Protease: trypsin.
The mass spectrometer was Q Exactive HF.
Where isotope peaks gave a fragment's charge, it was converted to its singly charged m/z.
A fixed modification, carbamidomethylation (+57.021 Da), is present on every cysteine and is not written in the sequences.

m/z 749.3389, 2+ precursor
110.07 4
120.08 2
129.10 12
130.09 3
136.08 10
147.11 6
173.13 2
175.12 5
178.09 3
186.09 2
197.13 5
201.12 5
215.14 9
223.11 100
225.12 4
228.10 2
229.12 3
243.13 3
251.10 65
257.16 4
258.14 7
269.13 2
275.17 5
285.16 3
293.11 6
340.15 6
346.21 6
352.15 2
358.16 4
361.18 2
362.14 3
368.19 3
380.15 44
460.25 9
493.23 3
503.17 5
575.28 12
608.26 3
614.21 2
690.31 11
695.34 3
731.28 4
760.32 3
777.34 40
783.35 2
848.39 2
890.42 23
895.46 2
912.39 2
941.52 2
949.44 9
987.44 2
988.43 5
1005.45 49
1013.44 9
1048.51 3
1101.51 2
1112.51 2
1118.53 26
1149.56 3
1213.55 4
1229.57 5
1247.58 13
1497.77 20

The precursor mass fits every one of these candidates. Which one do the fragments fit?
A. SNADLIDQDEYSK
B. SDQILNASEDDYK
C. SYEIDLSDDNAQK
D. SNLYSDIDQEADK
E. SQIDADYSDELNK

Result: C, SYEIDLSDDNAQK. Matched fragment ions of the b and y series: 1 for A, 1 for B, 15 for C, 1 for D and 1 for E.

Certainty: secure
Labelled peaks: [(129.10, "y1-H2O"), (130.09, "y1-NH3"), (136.08, "immonium Y"), (147.11, "y1"), (173.13, "internal LS-CO"), (186.09, "internal NA"), (201.12, "internal LS"), (215.14, "internal EI-CO"), (223.11, "a2"), (225.12, "internal EI-H2O"), (229.12, "internal ID"), (243.13, "internal EI"), (251.10, "b2"), (257.16, "y2-H2O"), (258.14, "y2-NH3"), (275.17, "y2"), (293.11, "internal YE"), (340.15, "internal EID-H2O"), (346.21, "y3"), (352.15, "a3"), (358.16, "internal EID"), (362.14, "b3-H2O"), (380.15, "b3"), (460.25, "y4"), (493.23, "b4"), (575.28, "y5"), (608.26, "b5"), (690.31, "y6"), (760.32, "y7-NH3"), (777.34, "y7"), (890.42, "y8"), (987.44, "y9-H2O"), (988.43, "y9-NH3"), (1005.45, "y9"), (1101.51, "y10-NH3"), (1118.53, "y10"), (1229.57, "y11-H2O"), (1247.58, "y11")]